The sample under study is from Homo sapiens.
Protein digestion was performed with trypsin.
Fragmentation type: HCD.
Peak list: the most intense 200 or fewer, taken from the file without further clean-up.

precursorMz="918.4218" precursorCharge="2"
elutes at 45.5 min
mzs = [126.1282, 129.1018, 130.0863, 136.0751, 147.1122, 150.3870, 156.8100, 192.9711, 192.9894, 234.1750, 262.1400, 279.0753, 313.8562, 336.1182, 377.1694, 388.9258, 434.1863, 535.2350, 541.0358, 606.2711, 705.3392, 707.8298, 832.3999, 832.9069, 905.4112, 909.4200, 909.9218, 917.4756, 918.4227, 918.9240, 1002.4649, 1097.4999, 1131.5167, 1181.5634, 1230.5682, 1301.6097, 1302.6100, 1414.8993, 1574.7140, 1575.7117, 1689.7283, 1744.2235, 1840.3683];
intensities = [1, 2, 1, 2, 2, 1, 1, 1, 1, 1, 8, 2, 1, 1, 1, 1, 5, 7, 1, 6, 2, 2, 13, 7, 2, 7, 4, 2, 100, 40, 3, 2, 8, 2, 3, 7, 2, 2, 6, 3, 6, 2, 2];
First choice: GDYYRYLAEVATGDDK (confidence 99%)
Theoretical neutral mass: 1834.8374 Da | Bond coverage: 12 of 15 | Organism: Homo sapiens | Observed mass: 1834.829 Da | Residues the ladder does not order: G1-D2, Y4-R5, Y6-L7
Marked peaks:
| m/z | ion |
|---|---|
| 129.10 | y1-H2O |
| 130.09 | y1-NH3 |
| 136.08 | immonium Y |
| 147.11 | y1 |
| 262.14 | y2 |
| 336.12 | b3 |
| 377.17 | y3 |
| 434.19 | y4 |
| 535.24 | y5 |
| 606.27 | y6 |
| 705.34 | y7 |
| 832.40 | y14(2+) |
| 832.91 | y14(2+)+i |
| 905.41 | y9 |
| 909.42 | precursor-H2O(2+) |
| 909.92 | precursor-H2O(2+)+i |
| 918.42 | precursor(2+) |
| 918.92 | precursor(2+)+i |
| 1002.46 | b8 |
| 1131.52 | b9 |
| 1181.56 | y11 |
| 1230.57 | b10 |
| 1301.61 | b11 |
| 1302.61 | b11+i |
| 1574.71 | b14 |
| 1575.71 | b14+i |
| 1689.73 | b15 |